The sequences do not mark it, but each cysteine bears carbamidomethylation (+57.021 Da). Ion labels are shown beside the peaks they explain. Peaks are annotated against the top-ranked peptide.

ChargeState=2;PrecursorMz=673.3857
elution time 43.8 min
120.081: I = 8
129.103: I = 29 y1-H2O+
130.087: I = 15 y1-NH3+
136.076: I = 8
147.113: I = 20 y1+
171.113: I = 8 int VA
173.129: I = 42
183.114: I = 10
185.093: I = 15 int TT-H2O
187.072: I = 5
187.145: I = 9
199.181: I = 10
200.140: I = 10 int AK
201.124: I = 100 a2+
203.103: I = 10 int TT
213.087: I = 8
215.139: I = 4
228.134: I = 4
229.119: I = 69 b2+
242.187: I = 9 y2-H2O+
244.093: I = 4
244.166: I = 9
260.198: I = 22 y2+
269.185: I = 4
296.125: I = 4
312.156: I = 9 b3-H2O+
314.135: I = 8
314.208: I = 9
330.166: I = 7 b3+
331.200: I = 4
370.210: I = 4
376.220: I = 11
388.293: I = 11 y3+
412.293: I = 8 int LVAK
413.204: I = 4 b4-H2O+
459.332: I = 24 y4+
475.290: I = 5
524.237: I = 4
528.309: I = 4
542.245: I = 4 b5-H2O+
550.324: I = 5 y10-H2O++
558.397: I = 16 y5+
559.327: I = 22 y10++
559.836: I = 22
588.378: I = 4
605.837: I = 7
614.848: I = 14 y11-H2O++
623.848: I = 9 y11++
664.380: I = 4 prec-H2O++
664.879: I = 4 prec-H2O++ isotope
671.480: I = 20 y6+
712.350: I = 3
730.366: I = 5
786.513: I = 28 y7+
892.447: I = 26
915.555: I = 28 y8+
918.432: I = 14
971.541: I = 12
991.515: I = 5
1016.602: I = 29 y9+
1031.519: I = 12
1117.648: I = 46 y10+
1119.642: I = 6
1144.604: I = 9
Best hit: VETTEDLVAKLK (confident, 99%)
Modifications: none | Molecular formula: C59H104N14O21 | Mass error: +5.0 ppm | Share of listed intensity explained: 67% | Bond coverage: 11 of 11 | Protein match: Electron transfer flavoprotein subunit beta (ETFB, P38117) | Location: 239-250 | Observed mass: 1344.757 Da | Order taken from the database: none

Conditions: Taxon: Homo sapiens. Cleaved with trypsin. Fragmentation: HCD.